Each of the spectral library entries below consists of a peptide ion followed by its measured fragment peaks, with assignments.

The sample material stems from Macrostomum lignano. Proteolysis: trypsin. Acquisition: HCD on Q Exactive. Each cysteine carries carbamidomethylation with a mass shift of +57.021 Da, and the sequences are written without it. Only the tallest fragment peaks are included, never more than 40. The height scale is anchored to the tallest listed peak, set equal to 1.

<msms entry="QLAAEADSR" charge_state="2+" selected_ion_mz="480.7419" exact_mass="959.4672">
<mz_values>101.072 102.055 110.072 115.087 129.066 129.102 130.086 131.118 136.076 143.082 147.113 175.119 196.145 197.129 199.181 201.087 210.755 214.155 224.139 225.124 234.145 242.150 262.151 295.176 296.161 347.229 372.152 377.179 448.215 471.737 475.288 485.236 577.258 648.296 681.320 718.374 719.326 733.360 829.406 846.435</mz_values>
<intensity_values>0.223 0.098 0.168 0.123 0.087 0.261 0.099 0.551 0.115 0.108 0.182 0.192 0.489 0.358 0.144 0.090 0.172 0.396 0.199 0.268 0.241 0.343 1.000 0.093 0.249 0.161 0.296 0.087 0.236 0.088 0.093 0.088 0.303 0.273 0.098 0.466 0.522 0.170 0.183 0.098</intensity_values>
<ann>"a1" "imm E" "" "int AA-28" "" "" "" "" "" "int AA" "" "y1" "" "" "" "int AE" "" "a2" "b2-18" "b2-17" "" "b2" "y2" "b3-18" "b3-17" "" "" "y3" "y4" "precursor-18(2+)" "" "" "y5" "y6" "b7-18" "" "y7" "" "" ""</ann>
</msms>
Match probability: 0.99

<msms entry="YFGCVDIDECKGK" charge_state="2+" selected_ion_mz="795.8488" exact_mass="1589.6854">
<mz_values>115.021 120.081 129.102 133.043 136.076 147.112 160.043 169.134 176.020 178.053 197.128 204.135 210.025 210.511 210.524 210.532 260.041 262.056 262.140 283.144 289.133 311.138 368.160 371.138 492.259 964.435 1280.549</mz_values>
<intensity_values>0.151 0.423 0.416 0.074 0.983 0.155 0.276 0.176 0.226 1.000 0.078 0.166 0.319 0.531 0.123 0.148 0.198 0.139 0.127 0.812 0.113 0.177 0.138 0.143 0.078 0.190 0.113</intensity_values>
<ann>"" "imm F" "y1-18" "imm C(cam)" "imm Y" "y1" "" "" "" "" "" "y2" "" "" "" "" "" "" "" "a2" "int CK" "b2" "b3" "" "y4" "y8" "y11"</ann>
</msms>
Match probability: 0.99

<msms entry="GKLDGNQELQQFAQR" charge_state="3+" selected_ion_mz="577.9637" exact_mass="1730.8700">
<mz_values>101.071 102.055 110.072 120.081 129.102 130.086 133.043 136.076 141.102 143.118 147.113 159.092 160.043 171.076 175.119 176.020 178.053 179.037 185.165 186.124 194.030 199.181 201.123 210.025 211.009 212.021 212.041 240.098 272.172 303.178 307.144 374.214 521.283 632.315 649.341 760.372 777.399 842.398 848.500 890.483</mz_values>
<intensity_values>0.252 0.222 0.069 0.227 0.483 0.091 0.099 0.178 0.073 0.144 0.136 0.071 0.234 0.068 0.302 0.157 1.000 0.085 0.075 0.137 0.119 0.076 0.108 0.877 0.079 0.080 0.079 0.070 0.146 0.068 0.066 0.196 0.299 0.075 0.295 0.119 0.332 0.131 0.069 0.104</intensity_values>
<ann>"imm Q" "imm E" "" "imm F" "" "" "" "" "b3-18(2+)" "" "" "" "" "" "y1" "" "" "" "" "b2" "" "" "" "" "" "" "" "" "" "y2" "" "y3" "y4" "y5-17" "y5" "y6-17" "y6" "b8" "" "y7"</ann>
</msms>
Match probability: 0.99

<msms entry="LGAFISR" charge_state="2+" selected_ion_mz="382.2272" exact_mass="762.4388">
<mz_values>102.056 110.072 120.081 129.103 130.066 130.087 136.076 143.118 147.113 158.093 159.092 171.113 175.119 191.118 197.129 201.124 204.135 209.232 219.113 229.118 233.165 242.150 245.125 249.160 260.197 261.156 262.151 265.119 276.135 293.113 358.209 361.224 375.236 472.325 522.304 536.345 593.342 601.369 650.363 665.389</mz_values>
<intensity_values>0.050 0.096 0.541 0.173 0.069 0.086 0.307 0.143 0.134 0.066 0.086 0.475 0.275 0.096 0.059 0.135 0.059 0.139 0.059 0.049 0.066 0.093 0.113 0.050 0.128 0.108 0.158 0.085 0.130 0.089 0.046 0.047 0.284 0.107 0.308 0.056 0.318 0.060 1.000 0.051</intensity_values>
<ann>"" "" "imm F" "" "" "" "" "a2" "" "y1-17" "" "b2" "y1" "int AF-28" "" "int IS" "" "" "int AF" "" "" "b3" "y2-17" "" "" "" "y2" "" "int GAF" "" "y3-17" "" "y3" "" "y4" "" "y5" "" "y6" ""</ann>
</msms>
Match probability: 0.99

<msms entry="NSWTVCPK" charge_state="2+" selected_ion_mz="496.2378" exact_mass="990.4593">
<mz_values>110.072 115.051 120.081 129.102 130.065 130.087 132.081 133.043 136.076 147.113 157.061 159.092 170.060 173.129 174.088 175.119 183.112 201.123 202.083 209.105 209.124 209.142 209.152 209.166 235.108 244.166 246.125 284.103 303.373 334.176 343.141 361.155 404.196 503.264 517.801 604.314 664.401 749.358 790.394 887.408</mz_values>
<intensity_values>0.139 0.057 0.220 0.212 0.342 0.051 0.068 0.184 0.272 0.116 0.214 0.669 0.058 0.164 0.350 0.140 0.044 0.054 0.178 0.043 0.331 1.000 0.507 0.065 0.068 0.619 0.069 0.050 0.049 0.067 0.048 0.044 0.391 0.150 0.049 0.462 0.050 0.049 0.195 0.051</intensity_values>
<ann>"" "" "" "y1-18" "" "y1-17" "" "imm C(cam)" "" "y1" "" "imm W" "" "int TV-28" "a2" "" "int TV-18" "int TV" "b2" "" "" "" "" "" "" "y2" "" "" "" "" "" "int TVC" "y3" "y4" "" "y5" "" "" "y6" ""</ann>
</msms>
Match probability: 0.99